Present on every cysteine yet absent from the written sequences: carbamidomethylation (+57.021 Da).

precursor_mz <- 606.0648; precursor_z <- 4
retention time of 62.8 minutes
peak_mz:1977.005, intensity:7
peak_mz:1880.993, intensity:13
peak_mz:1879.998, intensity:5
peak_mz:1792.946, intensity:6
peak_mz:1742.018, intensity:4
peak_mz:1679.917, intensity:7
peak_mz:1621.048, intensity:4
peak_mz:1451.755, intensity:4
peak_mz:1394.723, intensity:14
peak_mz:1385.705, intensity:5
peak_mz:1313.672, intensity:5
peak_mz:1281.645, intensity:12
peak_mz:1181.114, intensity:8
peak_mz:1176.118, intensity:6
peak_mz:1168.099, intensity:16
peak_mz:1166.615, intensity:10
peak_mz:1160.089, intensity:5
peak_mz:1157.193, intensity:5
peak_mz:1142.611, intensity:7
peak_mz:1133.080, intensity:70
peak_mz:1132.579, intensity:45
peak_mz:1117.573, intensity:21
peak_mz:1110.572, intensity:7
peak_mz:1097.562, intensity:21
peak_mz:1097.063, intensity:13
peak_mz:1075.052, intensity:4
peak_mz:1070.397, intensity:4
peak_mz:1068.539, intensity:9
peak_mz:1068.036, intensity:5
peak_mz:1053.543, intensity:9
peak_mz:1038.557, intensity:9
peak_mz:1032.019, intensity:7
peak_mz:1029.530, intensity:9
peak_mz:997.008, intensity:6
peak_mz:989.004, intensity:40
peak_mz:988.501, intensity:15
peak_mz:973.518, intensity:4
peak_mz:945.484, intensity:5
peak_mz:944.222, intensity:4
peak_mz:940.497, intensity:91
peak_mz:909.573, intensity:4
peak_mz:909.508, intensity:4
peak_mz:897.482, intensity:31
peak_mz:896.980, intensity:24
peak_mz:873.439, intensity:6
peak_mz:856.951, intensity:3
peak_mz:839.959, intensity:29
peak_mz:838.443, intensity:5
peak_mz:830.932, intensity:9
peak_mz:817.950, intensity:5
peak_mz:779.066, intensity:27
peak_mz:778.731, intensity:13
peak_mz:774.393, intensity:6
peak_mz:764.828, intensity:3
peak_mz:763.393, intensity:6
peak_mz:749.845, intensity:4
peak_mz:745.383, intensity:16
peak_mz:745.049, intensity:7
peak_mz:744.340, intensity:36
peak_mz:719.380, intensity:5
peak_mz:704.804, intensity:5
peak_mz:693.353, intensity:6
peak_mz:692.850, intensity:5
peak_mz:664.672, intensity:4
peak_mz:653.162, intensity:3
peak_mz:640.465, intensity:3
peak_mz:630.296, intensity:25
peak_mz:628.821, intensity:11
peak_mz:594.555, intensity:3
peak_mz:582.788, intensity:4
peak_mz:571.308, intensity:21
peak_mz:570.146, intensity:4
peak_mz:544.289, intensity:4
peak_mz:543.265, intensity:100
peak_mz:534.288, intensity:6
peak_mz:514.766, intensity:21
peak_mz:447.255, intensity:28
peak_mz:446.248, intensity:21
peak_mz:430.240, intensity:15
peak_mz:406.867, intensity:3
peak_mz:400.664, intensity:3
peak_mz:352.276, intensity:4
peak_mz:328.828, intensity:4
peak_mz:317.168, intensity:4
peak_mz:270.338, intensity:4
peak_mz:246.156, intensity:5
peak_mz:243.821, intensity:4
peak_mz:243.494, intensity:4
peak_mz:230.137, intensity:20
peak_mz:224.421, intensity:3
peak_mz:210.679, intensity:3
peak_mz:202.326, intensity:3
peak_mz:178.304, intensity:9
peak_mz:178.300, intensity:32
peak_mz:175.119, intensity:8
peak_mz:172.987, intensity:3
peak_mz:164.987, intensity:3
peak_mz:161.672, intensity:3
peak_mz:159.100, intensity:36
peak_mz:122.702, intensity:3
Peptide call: ATVASSTQKFQDLGVKNSEPSAR - 99%
Modified residues: none
Explained intensity: 72%
Backbone bonds with an ion: 18 of 22
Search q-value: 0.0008
Source protein: Septin-9 (SEPTIN9, Q9UHD8)
Position in protein: 54-76
Observed mass: 2420.230 Da
Labelled peaks: z1 = 159.100, y1 = 175.119, z2 = 230.137, y2 = 246.156, z3 = 317.168, y4 = 430.240, c9 2+ = 446.248, c5 = 447.255, z10 2+ = 514.766, c6 = 534.288, z5 = 543.265, z11 2+ = 571.308, z12 2+ = 628.821, z6 = 630.296, z13 2+ = 692.850, z13 2+ 13C = 693.353, z7 = 744.340, z21 3+ = 745.049, z21 3+ 13C = 745.383, c8 = 763.393, z22 3+ = 778.731, z22 3+ 13C = 779.066, c16 2+ = 839.959, z8+H = 873.439, c17 2+ = 896.980, c17 2+ 13C = 897.482, c18 2+ = 940.497, z18 2+ = 988.501, z10+H = 1029.530, z19 2+ = 1032.019, c10 = 1038.557, c20 2+ = 1053.543, c21 2+ = 1097.063, c21 2+ 13C = 1097.562, c22 2+ = 1132.579, c22 2+ 13C = 1133.080, z11+H = 1142.611, c11 = 1166.615, c12 = 1281.645, z13+H = 1385.705, c13 = 1394.723, c14 = 1451.755, c17 = 1792.946, c18 = 1879.998, z18+H = 1977.005

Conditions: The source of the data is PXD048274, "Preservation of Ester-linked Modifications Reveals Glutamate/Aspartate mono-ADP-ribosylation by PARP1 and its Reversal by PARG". Sample from Homo sapiens. Sample conditions: strain: U2OS; material: cells; genotype: HPF1 knockout; treatment: hydrogen peroxide; dose: 2 mM; time: 10 min; extract: nuclear soluble fraction, mono-ADP-ribose peptide enrichment. Digestion: trypsin. Setup: Orbitrap Fusion Lumos, ETD.